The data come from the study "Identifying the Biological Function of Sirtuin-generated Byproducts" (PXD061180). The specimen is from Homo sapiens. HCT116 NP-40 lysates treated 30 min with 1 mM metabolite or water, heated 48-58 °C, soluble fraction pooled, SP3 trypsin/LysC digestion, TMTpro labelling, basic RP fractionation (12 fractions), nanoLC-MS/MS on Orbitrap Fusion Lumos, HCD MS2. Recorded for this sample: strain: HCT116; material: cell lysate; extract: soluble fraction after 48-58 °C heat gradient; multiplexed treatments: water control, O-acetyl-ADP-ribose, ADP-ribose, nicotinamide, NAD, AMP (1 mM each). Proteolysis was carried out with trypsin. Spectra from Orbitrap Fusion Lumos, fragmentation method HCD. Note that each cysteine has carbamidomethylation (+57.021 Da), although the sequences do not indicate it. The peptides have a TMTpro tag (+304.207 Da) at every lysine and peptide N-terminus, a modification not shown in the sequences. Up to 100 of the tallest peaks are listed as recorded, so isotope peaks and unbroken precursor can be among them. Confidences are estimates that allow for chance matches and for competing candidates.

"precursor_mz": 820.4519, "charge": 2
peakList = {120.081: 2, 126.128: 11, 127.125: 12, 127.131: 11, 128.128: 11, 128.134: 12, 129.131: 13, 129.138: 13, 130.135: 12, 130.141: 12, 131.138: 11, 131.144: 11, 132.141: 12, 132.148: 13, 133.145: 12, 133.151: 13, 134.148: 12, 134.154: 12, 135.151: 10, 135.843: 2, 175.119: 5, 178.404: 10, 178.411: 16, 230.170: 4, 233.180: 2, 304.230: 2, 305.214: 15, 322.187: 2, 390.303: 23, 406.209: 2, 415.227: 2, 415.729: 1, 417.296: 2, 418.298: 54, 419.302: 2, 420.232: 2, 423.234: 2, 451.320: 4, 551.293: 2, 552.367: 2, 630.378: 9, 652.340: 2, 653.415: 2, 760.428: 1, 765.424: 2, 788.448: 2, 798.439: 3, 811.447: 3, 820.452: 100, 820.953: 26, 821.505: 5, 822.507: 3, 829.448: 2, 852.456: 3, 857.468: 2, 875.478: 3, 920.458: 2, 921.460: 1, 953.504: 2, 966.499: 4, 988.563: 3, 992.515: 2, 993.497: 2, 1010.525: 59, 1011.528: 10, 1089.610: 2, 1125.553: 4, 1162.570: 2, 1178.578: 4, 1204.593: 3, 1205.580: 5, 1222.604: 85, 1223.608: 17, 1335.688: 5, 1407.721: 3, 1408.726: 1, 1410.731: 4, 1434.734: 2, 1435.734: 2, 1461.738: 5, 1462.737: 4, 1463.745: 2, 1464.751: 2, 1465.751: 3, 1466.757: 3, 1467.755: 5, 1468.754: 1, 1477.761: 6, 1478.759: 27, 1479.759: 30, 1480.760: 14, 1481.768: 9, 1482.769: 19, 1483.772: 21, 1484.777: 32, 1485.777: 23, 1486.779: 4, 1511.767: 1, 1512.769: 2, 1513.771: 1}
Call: LPDGTSLTQTFR (99%)
Monoisotopic mass: 1638.8902 Da; Mass error: -0.6 ppm; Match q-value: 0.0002; Organism: Homo sapiens; Neutral mass: 1638.889 Da; Residues the ladder does not order: none
Interpreted peaks: 175.12: y1 +R, 322.19: y2 +F, 423.23: y3 +T, 551.29: y4 +Q, 652.34: y5 +T, 765.42: y6 +L, 852.46: y7 +S, 953.50: y8 +T, 1010.53: y9 +G, 1125.55: y10 +D, 1222.60: y11 +P, 418.30: b1 +L, 630.38: b3 +PD, 788.45: b5 +GT, 875.48: b6 +S, 988.56: b7 +L, 1089.61: b8 +T, 406.21: y3-NH3, 992.52: y9-H2O, 993.50: y9-NH3, 1204.59: y11-H2O, 1205.58: y11-NH3, 857.47: b6-H2O, 390.30: a1, 811.45: p-H2O++, 820.45: p++, 120.08: Imm-F, 305.21: intact tag, 126.13: reporter ion, 127.13: reporter ion, 127.13: reporter ion, 128.13: reporter ion, 128.13: reporter ion, 129.13: reporter ion, 129.14: reporter ion, 130.14: reporter ion, 130.14: reporter ion, 131.14: reporter ion, 131.14: reporter ion, 132.14: reporter ion, 132.15: reporter ion, 133.15: reporter ion, 133.15: reporter ion, 134.15: reporter ion, 134.15: reporter ion, 135.15: reporter ion, 419.30: b1 isotope, 820.95: p++ isotope, 1011.53: y9 isotope, 1223.61: y11 isotope